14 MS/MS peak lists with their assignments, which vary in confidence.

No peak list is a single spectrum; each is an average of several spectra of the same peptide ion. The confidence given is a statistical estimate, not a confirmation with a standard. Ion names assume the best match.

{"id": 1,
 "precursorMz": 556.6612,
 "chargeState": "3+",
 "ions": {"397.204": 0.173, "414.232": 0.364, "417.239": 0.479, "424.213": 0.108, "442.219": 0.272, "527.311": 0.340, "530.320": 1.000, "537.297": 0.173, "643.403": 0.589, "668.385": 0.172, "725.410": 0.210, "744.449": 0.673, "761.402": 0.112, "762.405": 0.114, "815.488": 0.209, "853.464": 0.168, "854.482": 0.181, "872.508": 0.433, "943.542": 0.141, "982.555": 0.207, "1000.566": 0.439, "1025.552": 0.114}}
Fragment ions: y4 at 417.239 | y5 at 530.320 | y6 at 643.403 | y7 at 744.449 | y8 at 815.488 | y9 at 872.508 | y10 at 943.542 | y11 at 1000.566 | b5 at 442.219 | b7 at 668.385 | b8 at 725.410 | b10 at 853.464 | b12 at 1025.552 | y9-H2O at 854.482 | y11-H2O at 982.555 | b5-H2O at 424.213 | b6-H2O at 537.297 | a5 at 414.232
Ranked matches:
1. IGDGVLIGAGATILGNVK, 99%
Mods: none | Chemical formula: C74H130N20O23 | Order taken from the database: I1-V5, G15-K18

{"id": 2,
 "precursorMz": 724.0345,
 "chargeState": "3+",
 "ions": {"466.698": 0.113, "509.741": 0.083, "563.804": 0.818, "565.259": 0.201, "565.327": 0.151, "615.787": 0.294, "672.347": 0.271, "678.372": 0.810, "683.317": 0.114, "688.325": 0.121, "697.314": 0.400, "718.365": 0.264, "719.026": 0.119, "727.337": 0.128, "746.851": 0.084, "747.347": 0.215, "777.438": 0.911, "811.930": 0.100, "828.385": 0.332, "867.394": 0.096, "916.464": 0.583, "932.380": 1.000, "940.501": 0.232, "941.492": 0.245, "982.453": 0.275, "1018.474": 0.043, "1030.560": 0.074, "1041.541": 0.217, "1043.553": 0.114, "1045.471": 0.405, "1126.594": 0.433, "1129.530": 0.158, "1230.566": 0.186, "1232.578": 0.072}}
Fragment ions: y6 at 678.372 | y7 at 777.438 | y8 at 940.501 | y9 at 1041.541 | b6 at 727.337 | b7 at 828.385 | b9 at 982.453 | b10 at 1129.530 | b10²⁺ at 565.259 | b11 at 1230.566 | b11²⁺ at 615.787 | b12²⁺ at 697.314 | b13²⁺ at 746.851 | y8+i at 941.492
Ranked matches:
1. LEM(+15.99)SHLTPGFTYVVDFVAK, 90%
Mods: oxidation on M3 | Chemical formula: C101H152N22O29S | Order taken from the database: L1-L6, P8-G9, V14-K19

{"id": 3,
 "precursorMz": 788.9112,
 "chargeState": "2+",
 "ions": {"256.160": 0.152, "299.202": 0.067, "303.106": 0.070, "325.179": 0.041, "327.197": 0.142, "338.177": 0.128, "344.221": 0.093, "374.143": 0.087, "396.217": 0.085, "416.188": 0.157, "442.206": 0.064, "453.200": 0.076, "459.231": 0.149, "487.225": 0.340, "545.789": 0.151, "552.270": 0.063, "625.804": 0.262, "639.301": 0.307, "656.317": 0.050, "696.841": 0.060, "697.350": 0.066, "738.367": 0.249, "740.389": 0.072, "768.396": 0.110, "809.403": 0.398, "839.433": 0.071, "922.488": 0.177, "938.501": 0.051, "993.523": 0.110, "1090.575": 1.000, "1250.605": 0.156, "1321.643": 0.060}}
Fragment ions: y2 at 338.177 | y3 at 453.200 | y4 at 552.270 | y5 at 639.301 | y6 at 738.367 | y7 at 809.403 | y8 at 922.488 | y9 at 993.523 | y10 at 1090.575 | y10²⁺ at 545.789 | y11 at 1250.605 | y11²⁺ at 625.804 | y12 at 1321.643 | y13²⁺ at 696.841 | b3 at 256.160 | b4 at 327.197 | b5 at 487.225 | b8 at 768.396 | b9 at 839.433 | b10 at 938.501 | a4 at 299.202 | a5 at 459.231 | internal AAC(+57.02) at 303.106 | internal AAAC(+57.02) at 374.143 | internal C(+57.02)PAL at 442.206 | y13²⁺+i at 697.350
Ranked matches:
1. LAAAC(+57.02)PALAVSVDYR, 99%
Mods: carbamidomethylation on C5 | Chemical formula: C69H113N19O21S | Order taken from the database: L1-A2, Y14-R15

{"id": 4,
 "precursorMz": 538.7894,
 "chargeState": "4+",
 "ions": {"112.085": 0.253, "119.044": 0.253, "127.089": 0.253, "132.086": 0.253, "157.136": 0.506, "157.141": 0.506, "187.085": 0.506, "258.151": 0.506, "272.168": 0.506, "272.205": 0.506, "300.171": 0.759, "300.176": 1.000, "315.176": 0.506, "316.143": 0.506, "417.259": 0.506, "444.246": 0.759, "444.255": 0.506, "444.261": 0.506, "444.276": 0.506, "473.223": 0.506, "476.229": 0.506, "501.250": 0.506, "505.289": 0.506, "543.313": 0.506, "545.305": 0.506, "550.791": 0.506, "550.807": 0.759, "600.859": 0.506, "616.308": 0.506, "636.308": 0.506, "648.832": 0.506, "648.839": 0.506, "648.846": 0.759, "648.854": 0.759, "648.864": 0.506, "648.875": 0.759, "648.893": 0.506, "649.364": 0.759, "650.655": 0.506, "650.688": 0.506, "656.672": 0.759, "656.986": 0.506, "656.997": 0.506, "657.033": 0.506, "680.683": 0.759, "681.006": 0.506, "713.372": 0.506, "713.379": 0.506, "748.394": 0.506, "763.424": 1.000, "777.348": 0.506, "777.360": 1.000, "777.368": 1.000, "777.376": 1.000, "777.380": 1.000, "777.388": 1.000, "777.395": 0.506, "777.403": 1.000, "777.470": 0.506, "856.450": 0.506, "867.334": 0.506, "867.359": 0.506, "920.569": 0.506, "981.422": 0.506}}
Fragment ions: y3 at 417.259 | y4 at 545.305 | y8²⁺ at 501.250 | y9²⁺ at 550.791 | y11²⁺ at 648.854 | y17³⁺ at 656.672 | b8 at 856.450 | a2 at 157.136 | R-NH3 immonium at 112.085 | y17³⁺+i at 656.997
Ranked matches:
1. LAEEGKLDPVVGRQDQIER, 90%
Mods: none | Chemical formula: C91H154N28O32 | Order taken from the database: L1-A2, E3-D8, P9-V10, G12-D15, I17-R19

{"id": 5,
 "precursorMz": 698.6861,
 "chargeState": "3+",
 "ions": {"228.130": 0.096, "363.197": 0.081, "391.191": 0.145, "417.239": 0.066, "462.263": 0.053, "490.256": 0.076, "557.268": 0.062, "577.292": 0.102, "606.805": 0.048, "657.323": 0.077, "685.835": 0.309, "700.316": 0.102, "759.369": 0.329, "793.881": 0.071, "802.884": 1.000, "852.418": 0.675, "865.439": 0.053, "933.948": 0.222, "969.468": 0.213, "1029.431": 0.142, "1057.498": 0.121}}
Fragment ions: y3 at 417.239 | y9²⁺ at 557.268 | y10²⁺ at 606.805 | y11²⁺ at 657.323 | y12²⁺ at 685.835 | y13²⁺ at 759.369 | y14²⁺ at 802.884 | y15²⁺ at 852.418 | y16²⁺ at 933.948 | y17²⁺ at 969.468 | b3 at 228.130 | b4 at 391.191 | b5 at 490.256 | b6 at 577.292 | y7-NH3 at 865.439 | y14-H2O²⁺ at 793.881 | a4 at 363.197 | a5 at 462.263
Ranked matches:
1. GVAYVSFGTVAC(+57.02)PRPDELR, 99%
Mods: carbamidomethylation on C12 | Chemical formula: C92H144N26O28S | Protein match: Anthocyanidin 3-O-glucosyltransferase (BZ1, P16166) | Position in protein: 289-307 | Order taken from the database: G1-V2, A11-D16, E17-R19

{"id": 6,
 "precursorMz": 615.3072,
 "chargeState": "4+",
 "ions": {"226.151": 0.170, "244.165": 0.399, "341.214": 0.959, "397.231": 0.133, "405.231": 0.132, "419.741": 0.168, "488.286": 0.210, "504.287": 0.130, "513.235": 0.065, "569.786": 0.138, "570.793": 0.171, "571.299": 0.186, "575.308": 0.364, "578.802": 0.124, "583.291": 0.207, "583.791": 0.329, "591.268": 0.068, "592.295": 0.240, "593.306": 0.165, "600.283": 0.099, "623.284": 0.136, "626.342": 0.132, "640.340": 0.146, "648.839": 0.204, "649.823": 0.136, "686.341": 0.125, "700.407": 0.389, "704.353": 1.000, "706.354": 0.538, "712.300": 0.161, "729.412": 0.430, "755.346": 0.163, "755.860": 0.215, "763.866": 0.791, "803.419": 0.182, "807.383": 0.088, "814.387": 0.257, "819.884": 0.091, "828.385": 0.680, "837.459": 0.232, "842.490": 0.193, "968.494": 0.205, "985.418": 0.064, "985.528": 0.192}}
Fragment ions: y2 at 244.165 | y3 at 341.214 | y4 at 488.286 | y5 at 575.308 | y6 at 704.353 | y7 at 803.419 | b4 at 504.287 | b6 at 700.407 | b7 at 837.459 | b8 at 968.494 | b10²⁺ at 592.295 | b11²⁺ at 648.839 | b12²⁺ at 706.354 | b13²⁺ at 763.866 | b14²⁺ at 828.385 | y2-H2O at 226.151 | y6-H2O at 686.341 | b10-H2O²⁺ at 583.291 | b10-NH3²⁺ at 583.791 | b13-NH3²⁺ at 755.346 | b14-NH3²⁺ at 819.884 | b13-NH3²⁺+i at 755.860
Ranked matches:
1. LAYRPVHMNTLDDEVESFPPK, 99%
Mods: none | Chemical formula: C110H168N28O34S | Order taken from the database: L1-R4, P5-V6, N9-T10, P20-K21

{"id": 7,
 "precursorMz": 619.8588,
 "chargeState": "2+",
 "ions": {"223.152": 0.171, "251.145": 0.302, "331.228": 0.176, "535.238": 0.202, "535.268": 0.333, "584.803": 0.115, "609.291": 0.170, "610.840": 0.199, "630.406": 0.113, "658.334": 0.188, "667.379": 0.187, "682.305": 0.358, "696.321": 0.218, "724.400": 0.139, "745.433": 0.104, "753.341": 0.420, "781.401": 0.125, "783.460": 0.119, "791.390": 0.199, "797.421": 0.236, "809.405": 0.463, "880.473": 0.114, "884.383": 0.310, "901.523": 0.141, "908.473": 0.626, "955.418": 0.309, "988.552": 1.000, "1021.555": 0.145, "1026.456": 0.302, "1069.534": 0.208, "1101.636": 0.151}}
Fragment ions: y3 at 331.228 | y6 at 630.406 | y7 at 745.433 | y9 at 901.523 | y10 at 988.552 | y11 at 1101.636 | b2 at 251.145 | b6 at 609.291 | b7 at 696.321 | b8 at 809.405 | b9 at 908.473 | b10 at 1021.555 | b8-H2O at 791.390 | a2 at 223.152 | a8 at 781.401 | a9 at 880.473 | p-H2O²⁺ at 610.840
Ranked matches:
1. HLSGVDSLVIAK, 99%
Mods: none | Chemical formula: C55H95N15O17 | Order taken from the database: G4-V5, A11-K12

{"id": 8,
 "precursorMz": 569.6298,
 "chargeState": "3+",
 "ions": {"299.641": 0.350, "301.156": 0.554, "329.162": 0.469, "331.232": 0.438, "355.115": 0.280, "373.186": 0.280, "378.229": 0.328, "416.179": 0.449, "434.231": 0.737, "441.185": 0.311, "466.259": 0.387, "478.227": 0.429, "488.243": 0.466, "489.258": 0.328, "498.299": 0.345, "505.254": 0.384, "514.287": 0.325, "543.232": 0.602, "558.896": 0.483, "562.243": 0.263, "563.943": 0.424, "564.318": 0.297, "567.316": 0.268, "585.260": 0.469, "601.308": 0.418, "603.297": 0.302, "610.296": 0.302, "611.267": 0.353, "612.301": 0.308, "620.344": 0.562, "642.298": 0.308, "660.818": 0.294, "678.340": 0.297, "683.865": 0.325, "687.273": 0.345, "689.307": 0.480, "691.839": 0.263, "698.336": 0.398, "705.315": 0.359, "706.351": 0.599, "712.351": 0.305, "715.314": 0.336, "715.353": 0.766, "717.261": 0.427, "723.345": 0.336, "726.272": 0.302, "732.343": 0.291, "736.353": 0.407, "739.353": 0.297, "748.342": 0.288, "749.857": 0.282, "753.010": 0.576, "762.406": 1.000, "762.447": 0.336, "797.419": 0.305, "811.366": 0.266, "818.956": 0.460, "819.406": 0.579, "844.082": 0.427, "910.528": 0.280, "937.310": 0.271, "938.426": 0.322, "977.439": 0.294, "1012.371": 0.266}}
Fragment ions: y3 at 434.231 | y7 at 762.406 | y11²⁺ at 610.296 | y12²⁺ at 660.818 | y14²⁺ at 797.419 | b4 at 488.243 | b6 at 715.353 | y5-NH3²⁺ at 301.156 | y7-NH3²⁺ at 373.186 | y11-H2O²⁺ at 601.308 | b6-NH3 at 698.336 | p-NH3³⁺ at 563.943 | internal WTQ at 416.179
Ranked matches:
1. ISWTQVETGSAITWK, 90%
Mods: none | Chemical formula: C78H119N19O24 | Order taken from the database: S2-W3, Q5-V6, E7-T8, G9-I12, T13-K15

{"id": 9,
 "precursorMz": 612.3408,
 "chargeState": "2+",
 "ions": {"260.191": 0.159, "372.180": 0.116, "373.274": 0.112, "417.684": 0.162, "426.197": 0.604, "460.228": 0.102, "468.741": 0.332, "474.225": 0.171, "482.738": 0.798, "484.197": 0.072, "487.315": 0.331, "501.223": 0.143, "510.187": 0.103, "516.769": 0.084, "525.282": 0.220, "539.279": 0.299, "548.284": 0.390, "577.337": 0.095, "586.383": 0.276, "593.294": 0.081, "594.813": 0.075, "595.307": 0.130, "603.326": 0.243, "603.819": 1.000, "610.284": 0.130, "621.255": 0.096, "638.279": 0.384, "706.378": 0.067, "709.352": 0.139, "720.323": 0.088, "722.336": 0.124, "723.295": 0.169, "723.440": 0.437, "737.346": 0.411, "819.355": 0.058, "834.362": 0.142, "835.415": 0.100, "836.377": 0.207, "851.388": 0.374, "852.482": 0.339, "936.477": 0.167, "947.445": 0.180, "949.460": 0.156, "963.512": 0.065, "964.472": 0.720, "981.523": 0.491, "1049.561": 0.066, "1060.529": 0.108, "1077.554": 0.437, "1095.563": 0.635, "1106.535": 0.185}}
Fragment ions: y2 at 260.191 | y3 at 373.274 | y4 at 487.315 | y5 at 586.383 | y6 at 723.440 | y7 at 852.482 | y8 at 981.523 | y9 at 1095.563 | y9²⁺ at 548.284 | b3 at 372.180 | b4 at 501.223 | b5 at 638.279 | b6 at 737.346 | b7 at 851.388 | b7²⁺ at 426.197 | b8 at 964.472 | b8²⁺ at 482.738 | b9 at 1077.554 | b9²⁺ at 539.279 | y8-H2O at 963.512 | b4-NH3 at 484.197 | b5-NH3 at 621.255 | b6-NH3 at 720.323 | b7-NH3 at 834.362 | b7-NH3²⁺ at 417.684 | b8-NH3 at 947.445 | b8-NH3²⁺ at 474.225 | b9-NH3 at 1060.529 | a5 at 610.284 | a6 at 709.352 | a8 at 936.477 | a9 at 1049.561 | p-H2O²⁺ at 603.326 | p-NH3²⁺ at 603.819 | internal NEEH at 510.187
Ranked matches:
1. KNEEHVNLIK, 99%
Mods: none | Chemical formula: C53H90N16O17 | Order taken from the database: none

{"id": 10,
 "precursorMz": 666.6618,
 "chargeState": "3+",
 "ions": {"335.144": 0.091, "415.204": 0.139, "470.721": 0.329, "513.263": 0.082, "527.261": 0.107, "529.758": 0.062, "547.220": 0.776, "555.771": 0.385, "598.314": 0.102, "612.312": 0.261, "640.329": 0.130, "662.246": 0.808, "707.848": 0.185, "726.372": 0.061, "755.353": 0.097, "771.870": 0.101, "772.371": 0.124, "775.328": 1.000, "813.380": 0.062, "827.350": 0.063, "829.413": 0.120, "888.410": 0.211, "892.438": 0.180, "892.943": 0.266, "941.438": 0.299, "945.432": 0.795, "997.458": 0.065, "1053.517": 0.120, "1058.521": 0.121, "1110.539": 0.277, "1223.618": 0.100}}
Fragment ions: y2 at 335.144 | y4 at 547.220 | y5 at 662.246 | y6 at 775.328 | y7 at 888.410 | y8 at 945.432 | y9 at 1058.521 | y9²⁺ at 529.758 | b6 at 640.329 | b7 at 755.353 | b9²⁺ at 470.721 | b10 at 1053.517 | b10²⁺ at 527.261 | b11 at 1110.539 | b11²⁺ at 555.771 | b12 at 1223.618 | b12²⁺ at 612.312 | b14²⁺ at 726.372
Ranked matches:
1. IGRPTDN(+0.98)GQIGIIDPDC(+57.02)R, 98%
Mods: deamidation on N7 and carbamidomethylation on C17 | Chemical formula: C82H136N26O30S | Order taken from the database: I1-D6, G8-Q9, P15-D16, C17-R18

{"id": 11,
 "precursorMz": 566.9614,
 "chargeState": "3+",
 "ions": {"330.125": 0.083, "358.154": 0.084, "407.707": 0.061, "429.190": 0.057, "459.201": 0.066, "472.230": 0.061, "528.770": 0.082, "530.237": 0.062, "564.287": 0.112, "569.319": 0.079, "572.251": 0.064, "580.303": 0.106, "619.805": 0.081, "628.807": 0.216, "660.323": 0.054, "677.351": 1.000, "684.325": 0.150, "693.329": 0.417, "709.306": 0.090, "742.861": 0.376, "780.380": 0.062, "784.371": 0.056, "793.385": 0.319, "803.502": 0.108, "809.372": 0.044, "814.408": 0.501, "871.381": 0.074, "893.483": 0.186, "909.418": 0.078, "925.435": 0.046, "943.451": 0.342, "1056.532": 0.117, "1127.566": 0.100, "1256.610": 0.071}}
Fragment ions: y4 at 580.303 | y5 at 677.351 | y6 at 814.408 | y6²⁺ at 407.707 | y7 at 943.451 | y7²⁺ at 472.230 | y8 at 1056.532 | y8²⁺ at 528.770 | y9 at 1127.566 | y9²⁺ at 564.287 | y10 at 1256.610 | y10²⁺ at 628.807 | y11²⁺ at 693.329 | y12²⁺ at 742.861 | y13²⁺ at 793.385 | y5-NH3 at 660.323 | y7-H2O at 925.435 | y10-H2O²⁺ at 619.805 | y11-H2O²⁺ at 684.325 | internal EEA at 330.125 | internal VEE at 358.154 | internal VEEA at 429.190 | internal TVEE at 459.201
Ranked matches:
1. ITVEEALEHPYLER, 99%
Mods: none | Chemical formula: C76H119N19O25 | Order taken from the database: Y11-R14

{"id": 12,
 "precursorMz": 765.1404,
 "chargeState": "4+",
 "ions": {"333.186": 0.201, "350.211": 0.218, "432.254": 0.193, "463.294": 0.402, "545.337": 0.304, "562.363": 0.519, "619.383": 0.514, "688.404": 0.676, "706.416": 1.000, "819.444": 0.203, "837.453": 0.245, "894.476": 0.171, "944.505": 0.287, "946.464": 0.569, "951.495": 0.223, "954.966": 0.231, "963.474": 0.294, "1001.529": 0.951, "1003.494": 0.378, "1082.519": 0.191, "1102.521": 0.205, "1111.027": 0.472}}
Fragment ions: y2 at 333.186 | y3 at 432.254 | y4 at 545.337 | y8 at 944.505 | y9 at 1001.529 | y17²⁺ at 946.464 | y18²⁺ at 1003.494 | y20²⁺ at 1082.519 | y21²⁺ at 1111.027 | b3 at 350.211 | b4 at 463.294 | b5 at 562.363 | b6 at 619.383 | b7 at 706.416 | b8 at 837.453 | b9 at 894.476 | b10 at 951.495 | b19²⁺ at 963.474 | y21-NH3²⁺ at 1102.521 | b7-H2O at 688.404 | b8-H2O at 819.444 | b19-NH3²⁺ at 954.966
Ranked matches:
1. HIVLVGSMGGTNPNHPLNSMGN(+0.98)GNILVWK, 75%
2. HIVLVGSMGGTNPNHPLNSMGNGN(+0.98)ILVWK, 20%

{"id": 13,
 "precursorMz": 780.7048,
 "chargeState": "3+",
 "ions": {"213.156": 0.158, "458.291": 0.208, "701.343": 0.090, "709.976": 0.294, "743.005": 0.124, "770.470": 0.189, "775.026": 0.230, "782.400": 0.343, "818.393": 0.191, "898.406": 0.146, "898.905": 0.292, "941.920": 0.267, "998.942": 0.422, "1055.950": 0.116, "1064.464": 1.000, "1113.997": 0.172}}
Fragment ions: y4 at 458.291 | y7 at 770.470 | y12²⁺ at 701.343 | y14²⁺ at 818.393 | y15²⁺ at 898.406 | y17²⁺ at 998.942 | y18²⁺ at 1064.464 | y18³⁺ at 709.976 | y19²⁺ at 1113.997 | y19³⁺ at 743.005 | b2 at 213.156 | y18-NH3²⁺ at 1055.950 | p-NH3³⁺ at 775.026 | y15²⁺+i at 898.905
Ranked matches:
1. IVMNSC(+57.02)SFSWDENPSKPTLK, 90%
Mods: carbamidomethylation on C6 | Chemical formula: C102H158N26O33S2 | Order taken from the database: N4-S5, S7-F8, S9-N13, P14-K16, P17-K20

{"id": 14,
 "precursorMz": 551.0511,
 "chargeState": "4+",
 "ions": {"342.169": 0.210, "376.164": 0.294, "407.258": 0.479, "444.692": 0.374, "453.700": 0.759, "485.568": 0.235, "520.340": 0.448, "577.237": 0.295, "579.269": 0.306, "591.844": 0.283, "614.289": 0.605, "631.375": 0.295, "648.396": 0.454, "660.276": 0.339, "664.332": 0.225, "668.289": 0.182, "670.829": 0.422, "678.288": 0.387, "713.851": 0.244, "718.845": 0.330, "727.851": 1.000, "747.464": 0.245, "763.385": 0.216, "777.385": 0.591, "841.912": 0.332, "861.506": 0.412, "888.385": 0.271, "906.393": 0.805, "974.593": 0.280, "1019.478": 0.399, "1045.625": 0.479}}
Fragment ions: y3 at 407.258 | y4 at 520.340 | y5 at 648.396 | y6 at 747.464 | y7 at 861.506 | y8 at 974.593 | y9 at 1045.625 | y10²⁺ at 591.844 | b3 at 376.164 | b6 at 577.237 | b7 at 678.288 | b9 at 906.393 | b9²⁺ at 453.700 | b10 at 1019.478 | b12²⁺ at 614.289 | b13²⁺ at 670.829 | b14²⁺ at 727.851 | b14³⁺ at 485.568 | b15²⁺ at 777.385 | y5-NH3 at 631.375 | b7-H2O at 660.276 | b9-H2O at 888.385 | b9-H2O²⁺ at 444.692 | b14-H2O²⁺ at 718.845 | internal NVQ at 342.169
Ranked matches:
1. HTHSGGTLDLHALNVQIFIK, 99%
Mods: none | Chemical formula: C99H157N29O28 | Order taken from the database: H1-H3, S4-G6, L8-D9, F18-K20

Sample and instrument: Origin (species): Zea mays. The peptide ions were fragmented by CID.